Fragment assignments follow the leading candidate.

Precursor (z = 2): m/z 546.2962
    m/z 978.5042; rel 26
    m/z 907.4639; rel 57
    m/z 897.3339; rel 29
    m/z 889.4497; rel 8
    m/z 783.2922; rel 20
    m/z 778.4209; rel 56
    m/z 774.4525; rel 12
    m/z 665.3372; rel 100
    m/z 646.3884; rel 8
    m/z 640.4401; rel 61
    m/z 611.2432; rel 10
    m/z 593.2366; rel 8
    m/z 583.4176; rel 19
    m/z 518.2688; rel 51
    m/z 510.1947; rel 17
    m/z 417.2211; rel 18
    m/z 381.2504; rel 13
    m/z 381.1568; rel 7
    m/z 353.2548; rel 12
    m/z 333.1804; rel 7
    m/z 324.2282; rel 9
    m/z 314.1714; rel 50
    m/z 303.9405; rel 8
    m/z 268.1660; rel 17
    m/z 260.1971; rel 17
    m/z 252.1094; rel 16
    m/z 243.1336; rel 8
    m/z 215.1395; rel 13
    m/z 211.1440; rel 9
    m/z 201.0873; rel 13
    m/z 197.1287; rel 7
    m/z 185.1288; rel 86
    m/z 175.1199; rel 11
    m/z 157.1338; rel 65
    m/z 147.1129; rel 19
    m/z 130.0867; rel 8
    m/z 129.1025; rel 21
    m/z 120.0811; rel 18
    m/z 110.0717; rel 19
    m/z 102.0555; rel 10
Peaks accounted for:
102.0555 imm. E
120.0811 imm. F
157.1338 a2
175.1199 y1
185.1288 b2
201.0873 internal AE
215.1395 internal EL-CO
243.1336 internal EL
314.1714 b3
417.2211 y3
518.2688 y4
665.3372 y5
778.4209 y6
889.4497 y7-H2O
907.4639 y7
978.5042 y8
Peptide: LAELFTNQR
How sure: near certain
Mods: none | Chemical formula: C48H78N14O15 | Monoisotopic mass: 1090.5771 Da | Precursor mass error: +0.7 ppm | Source protein: Liver carboxylesterase 1 (Ces1, Q8VCC2) | Residues: 97-105 | Order not fixed by the main ion series: N7-Q8

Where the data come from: Origin (species): Mus musculus. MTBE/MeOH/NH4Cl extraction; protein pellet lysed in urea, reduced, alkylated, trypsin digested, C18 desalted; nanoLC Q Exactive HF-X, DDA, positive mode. Sample conditions: genotype: wild type; health: healthy. The protease used was trypsin. MS2 spectra: HCD, acquired on Q Exactive HF-X.